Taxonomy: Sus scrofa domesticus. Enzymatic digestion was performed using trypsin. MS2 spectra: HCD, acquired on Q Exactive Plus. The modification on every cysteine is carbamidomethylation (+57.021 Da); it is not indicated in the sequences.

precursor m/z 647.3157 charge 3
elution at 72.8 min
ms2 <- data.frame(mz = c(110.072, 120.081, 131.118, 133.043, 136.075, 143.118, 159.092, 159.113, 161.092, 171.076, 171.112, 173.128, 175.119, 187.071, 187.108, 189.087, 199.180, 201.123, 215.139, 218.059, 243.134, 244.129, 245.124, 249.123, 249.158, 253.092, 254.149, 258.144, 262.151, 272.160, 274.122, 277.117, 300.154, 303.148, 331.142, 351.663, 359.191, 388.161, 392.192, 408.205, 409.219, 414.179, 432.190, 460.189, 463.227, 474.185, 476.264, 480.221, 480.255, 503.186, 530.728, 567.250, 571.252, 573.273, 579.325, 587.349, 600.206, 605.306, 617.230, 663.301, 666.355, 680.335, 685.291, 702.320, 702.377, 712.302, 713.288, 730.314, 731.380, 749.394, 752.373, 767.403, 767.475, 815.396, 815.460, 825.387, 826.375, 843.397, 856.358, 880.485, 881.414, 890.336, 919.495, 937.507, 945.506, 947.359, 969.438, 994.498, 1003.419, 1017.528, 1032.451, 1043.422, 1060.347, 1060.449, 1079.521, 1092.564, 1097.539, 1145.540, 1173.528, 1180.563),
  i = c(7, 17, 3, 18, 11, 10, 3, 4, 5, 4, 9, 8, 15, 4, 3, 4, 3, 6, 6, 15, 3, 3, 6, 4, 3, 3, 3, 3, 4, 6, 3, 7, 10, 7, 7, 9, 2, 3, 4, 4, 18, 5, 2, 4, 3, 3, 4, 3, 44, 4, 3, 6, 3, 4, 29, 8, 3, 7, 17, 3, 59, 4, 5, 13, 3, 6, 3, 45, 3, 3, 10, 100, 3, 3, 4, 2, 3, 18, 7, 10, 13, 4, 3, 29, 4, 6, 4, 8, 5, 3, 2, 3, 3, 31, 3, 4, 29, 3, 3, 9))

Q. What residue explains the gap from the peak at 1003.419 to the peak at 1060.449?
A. The gap equals 57.030 and corresponds to glycine (G), which has a residue mass of 57.021.

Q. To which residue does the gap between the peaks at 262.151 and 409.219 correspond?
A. Spacing 147.068 -> phenylalanine (F), residue mass 147.068.

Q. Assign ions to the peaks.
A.
y1: 175.119
y2: 262.151
y3: 409.219
y4: 480.255
y5: 579.325
y6: 666.355
y7: 767.403
y8: 880.485
y9: 937.507
y10: 1097.539
b3: 388.161
b4: 503.186
b5: 617.230
b6: 730.314
b7: 843.397
b8: 1003.419
b9: 1060.449
b9^2: 530.728
b10: 1173.528
y2-NH3: 245.124
y3-NH3: 392.192
y4-NH3: 463.227
y7-H2O: 749.394
y9-H2O: 919.495
y10-H2O: 1079.521
b5-NH3: 600.206
b6-H2O: 712.302
b6-NH3: 713.288
b7-H2O: 825.387
b7-NH3: 826.375
b9-NH3: 1043.422
a6: 702.320
a9: 1032.451
a10: 1145.540
int. GI-CO: 143.118
int. SV-CO: 159.113
int. TS-CO: 161.092
int. TS-H2O: 171.076
int. GI: 171.112
int. SV: 187.108
int. TS: 189.087
int. IT: 215.139
int. CG: 218.059
int. HD: 253.092
int. GIT-H2O: 254.149
int. SVA: 258.144
int. GIT: 272.160
int. IC: 274.122
int. ICG: 331.142
int. GITS: 359.191
int. CGIT: 432.190
int. HDNI: 480.221
imm(H): 110.072
imm(F): 120.081
imm(C(cam)): 133.043
imm(Y): 136.075

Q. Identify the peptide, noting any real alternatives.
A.
* YSHDNIICGITSVAFSR (confidence 99%)

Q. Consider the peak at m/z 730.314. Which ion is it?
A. m/z 730.314 is due to b6, that is, the first 6 residues (YSHDNI), charge 1+.

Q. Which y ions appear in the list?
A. y1, y2, y3, y4, y5, y6, y7, y8, y9 and y10.